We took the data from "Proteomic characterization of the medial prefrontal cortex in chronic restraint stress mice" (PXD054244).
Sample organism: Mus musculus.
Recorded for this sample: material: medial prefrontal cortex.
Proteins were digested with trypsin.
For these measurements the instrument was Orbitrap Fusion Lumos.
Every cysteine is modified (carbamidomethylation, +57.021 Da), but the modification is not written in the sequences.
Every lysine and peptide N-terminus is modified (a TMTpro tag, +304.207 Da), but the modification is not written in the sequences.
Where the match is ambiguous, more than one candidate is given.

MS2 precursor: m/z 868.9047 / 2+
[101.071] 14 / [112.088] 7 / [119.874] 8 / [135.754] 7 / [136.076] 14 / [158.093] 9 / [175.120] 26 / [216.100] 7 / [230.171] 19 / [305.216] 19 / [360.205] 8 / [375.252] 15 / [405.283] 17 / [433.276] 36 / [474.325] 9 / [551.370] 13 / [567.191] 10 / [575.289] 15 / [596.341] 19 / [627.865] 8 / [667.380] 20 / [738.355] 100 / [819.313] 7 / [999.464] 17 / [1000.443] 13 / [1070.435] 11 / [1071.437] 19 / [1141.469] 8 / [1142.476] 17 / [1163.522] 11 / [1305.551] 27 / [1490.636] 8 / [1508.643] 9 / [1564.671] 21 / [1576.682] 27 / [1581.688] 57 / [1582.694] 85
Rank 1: QYAGCDYSQQGR, very strong, 99%
Elemental formula: C66[13C]7H110N20[15N]2O25S; Calculated mass: 1735.7909 Da; Explained intensity: 47%; Backbone bonds with an ion: 7 of 11; Measured neutral mass: 1735.795 Da
Peak labels:
  101.071 imm(Q)
  112.088 imm(R-NH3)
  136.076 imm(Y)
  158.093 y1-NH3
  175.120 y1
  216.100 SQ internal
  305.216 intact tag
  360.205 y3
  405.283 a1
  433.276 b1
  575.289 y5
  596.341 b2
  667.380 b3
  738.355 y6
  999.464 b6
  1070.435 y9
  1141.469 y10